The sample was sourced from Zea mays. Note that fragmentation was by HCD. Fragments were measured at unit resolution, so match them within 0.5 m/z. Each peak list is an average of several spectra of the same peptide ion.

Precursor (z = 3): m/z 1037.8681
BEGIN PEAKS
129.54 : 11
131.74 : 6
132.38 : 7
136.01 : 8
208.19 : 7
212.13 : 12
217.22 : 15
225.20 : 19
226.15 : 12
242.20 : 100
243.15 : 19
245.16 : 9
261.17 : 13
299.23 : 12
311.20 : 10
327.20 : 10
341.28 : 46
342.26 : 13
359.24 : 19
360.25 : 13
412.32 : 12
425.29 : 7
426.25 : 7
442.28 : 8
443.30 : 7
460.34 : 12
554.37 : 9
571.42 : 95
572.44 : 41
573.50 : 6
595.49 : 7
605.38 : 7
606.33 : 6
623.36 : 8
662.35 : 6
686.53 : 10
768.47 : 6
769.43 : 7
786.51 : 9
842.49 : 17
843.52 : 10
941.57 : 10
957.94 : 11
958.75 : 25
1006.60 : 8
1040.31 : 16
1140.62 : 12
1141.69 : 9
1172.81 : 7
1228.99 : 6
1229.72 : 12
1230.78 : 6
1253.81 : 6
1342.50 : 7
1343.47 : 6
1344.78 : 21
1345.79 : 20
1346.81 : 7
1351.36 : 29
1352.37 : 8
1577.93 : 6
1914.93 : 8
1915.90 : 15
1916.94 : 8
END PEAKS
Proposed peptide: LQVAPFNTYYPQLGEHLAQVGVDPNVNK
Conf.: good, 90%
PTMs: none | Explained intensity: 49% | Residues the ladder does not order: L1-Q2, P5-F6, N7-Y10, P11-H16, A18-Q19, G21-V22, P24-N25, N27-K28
Assigned peaks:
242.20  b2
571.42  y5
341.28  b3
572.44  y5 iso1
225.20  b2-NH3
842.49  y8
261.17  y2
360.25  y3
412.32  b4
1140.62  y11
957.94  y18^2 or y26^3
686.53  y6
941.57  y9
1141.69  y11 iso1
554.37  y5-NH3
1914.93  y18
136.01  immonium Y
1006.60  a9
1253.81  y12
1228.99  y22^2